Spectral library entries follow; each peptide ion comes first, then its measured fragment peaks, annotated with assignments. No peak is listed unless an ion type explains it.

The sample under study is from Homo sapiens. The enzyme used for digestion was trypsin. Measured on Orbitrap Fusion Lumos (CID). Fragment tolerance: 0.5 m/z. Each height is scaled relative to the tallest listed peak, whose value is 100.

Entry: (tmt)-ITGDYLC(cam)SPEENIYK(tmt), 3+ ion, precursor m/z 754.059
376.2 : 13 <y1>
377.3 : 2 <y1 M+1>
539.4 : 100 <y2>
540.3 : 37 <y2 M+1>
561.5 : 18 <y7++>
605.1 : 11 <y8++>
652.4 : 6 <y3>
766.5 : 6 <y4>
779.4 : 5 <b5>
780.4 : 3 <b5 M+1>
861.3 : 28 <b13++>
892.5 : 10 <b6>
893.5 : 6 <b6 M+1>
1052.5 : 10 <b7>
1139.6 : 14 <b8>
Confidence: almost certain, 99%

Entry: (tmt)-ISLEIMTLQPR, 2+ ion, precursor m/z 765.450
255.1 : 6 <y2-NH3>
315.3 : 15 <a1>
343.3 : 27 <b1>
400.2 : 7 <y3>
430.3 : 17 <b2>
513.3 : 9 <y4>
543.4 : 14 <b3>
614.3 : 14 <y5>
672.4 : 55 <b4>
745.4 : 27 <y6>
756.5 : 32 <prec-H2O++>
785.5 : 28 <b5>
858.5 : 38 <y7>
888.5 : 7 <a6>
916.6 : 25 <b6>
987.5 : 32 <y8>
999.6 : 14 <b7-H2O>
1017.6 : 22 <b7>
1100.6 : 22 <y9>
1112.7 : 15 <b8-H2O>
1130.6 : 10 <b8>
1187.6 : 100 <y10>
1188.6 : 9 <y10 M+1>
1258.7 : 28 <b9>
Confidence: almost certain, 99%

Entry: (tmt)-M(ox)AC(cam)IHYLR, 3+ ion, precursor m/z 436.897
294.7 : 55 <y4++>
429.7 : 75 <b5++>
451.3 : 100 <y3>
588.3 : 83 <y4>
608.2 : 37 <b3>
721.4 : 42 <b4>
Confidence: almost certain, 99%

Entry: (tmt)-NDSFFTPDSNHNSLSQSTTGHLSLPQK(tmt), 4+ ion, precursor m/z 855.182
376.3 : 10 <y1>
459.2 : 5 <b2>
601.4 : 100 <y3>
602.4 : 44 <y3 M+1>
693.4 : 9 <b4>
714.5 : 13 <y4>
801.5 : 35 <y5>
802.5 : 20 <y5 M+1>
826.7 : 43 <y21+++>
840.4 : 8 <b5>
841.4 : 5 <b5 M+1>
846.7 : 14 <b13++>
873.5 : 33 <b22+++>
896.6 : 61 <y6-H2O>
914.6 : 13 <y6>
924.5 : 7 <b6-NH3>
964.3 : 12 <y16++>
1153.6 : 9 <b8>
Confidence: almost certain, 99%